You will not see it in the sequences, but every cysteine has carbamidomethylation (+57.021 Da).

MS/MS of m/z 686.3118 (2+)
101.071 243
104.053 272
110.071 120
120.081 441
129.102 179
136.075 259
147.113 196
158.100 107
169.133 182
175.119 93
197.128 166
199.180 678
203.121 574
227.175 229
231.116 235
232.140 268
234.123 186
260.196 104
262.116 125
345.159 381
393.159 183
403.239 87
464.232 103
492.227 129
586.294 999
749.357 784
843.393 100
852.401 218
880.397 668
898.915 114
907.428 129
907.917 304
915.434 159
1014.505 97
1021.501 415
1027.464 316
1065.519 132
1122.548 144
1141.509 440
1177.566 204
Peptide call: MVNFMYPAADGR, 99%
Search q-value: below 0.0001
Fragment annotation:
  104.053 immonium M
  120.081 immonium F
  136.075 immonium Y
  175.119 y1+
  203.121 a2+
  231.116 b2+
  232.140 y2+
  234.123 internal NF-CO
  262.116 internal NF
  345.159 b3+
  393.159 internal NFM
  464.232 a4+
  492.227 b4+
  586.294 y6+
  749.357 y7+
  880.397 y8+
  1027.464 y9+
  1141.509 y10+

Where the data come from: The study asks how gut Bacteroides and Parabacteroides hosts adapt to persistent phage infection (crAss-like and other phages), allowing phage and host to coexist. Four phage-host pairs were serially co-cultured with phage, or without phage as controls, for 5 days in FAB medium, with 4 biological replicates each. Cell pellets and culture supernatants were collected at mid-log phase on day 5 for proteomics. Cleavage enzyme: trypsin. Run on Orbitrap Exploris 480, fragmented with HCD.